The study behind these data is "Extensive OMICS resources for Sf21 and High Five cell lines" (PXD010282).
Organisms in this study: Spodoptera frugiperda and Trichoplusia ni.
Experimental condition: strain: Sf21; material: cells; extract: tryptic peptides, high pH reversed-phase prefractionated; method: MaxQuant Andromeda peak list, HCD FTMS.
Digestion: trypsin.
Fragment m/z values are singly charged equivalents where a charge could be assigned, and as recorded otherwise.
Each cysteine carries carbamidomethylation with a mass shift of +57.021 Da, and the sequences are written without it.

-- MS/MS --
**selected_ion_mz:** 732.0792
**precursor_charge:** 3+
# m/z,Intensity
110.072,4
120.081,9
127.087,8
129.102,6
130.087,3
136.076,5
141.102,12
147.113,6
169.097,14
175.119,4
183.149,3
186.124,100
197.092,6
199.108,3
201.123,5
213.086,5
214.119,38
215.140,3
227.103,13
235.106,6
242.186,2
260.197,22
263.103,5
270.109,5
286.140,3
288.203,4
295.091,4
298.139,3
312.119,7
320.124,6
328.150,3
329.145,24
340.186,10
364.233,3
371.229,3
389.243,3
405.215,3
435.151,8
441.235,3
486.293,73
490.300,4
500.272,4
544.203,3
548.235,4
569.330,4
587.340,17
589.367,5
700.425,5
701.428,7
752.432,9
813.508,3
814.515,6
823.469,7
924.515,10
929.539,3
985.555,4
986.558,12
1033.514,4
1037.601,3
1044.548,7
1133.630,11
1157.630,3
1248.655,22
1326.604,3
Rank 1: LLHPGVNTPDILTAYVTTIR - 0.99
Modified residues: none
Elemental formula: C100H164N26O29
Precursor error: +0.0 ppm
Intensity explained: 28%
Backbone bonds with an ion: 10 of 19
Observed mass: 2193.216 Da
Annotated peaks: 110.07 imm. H, 136.08 imm. Y, 175.12 y1, 186.12 y3-H2O²⁺, 288.20 y2, 364.23 b3, 490.30 y4, 589.37 y5, 752.43 y6, 823.47 y7, 924.52 y8, 1037.60 y9, 1044.55 b10, 1157.63 b11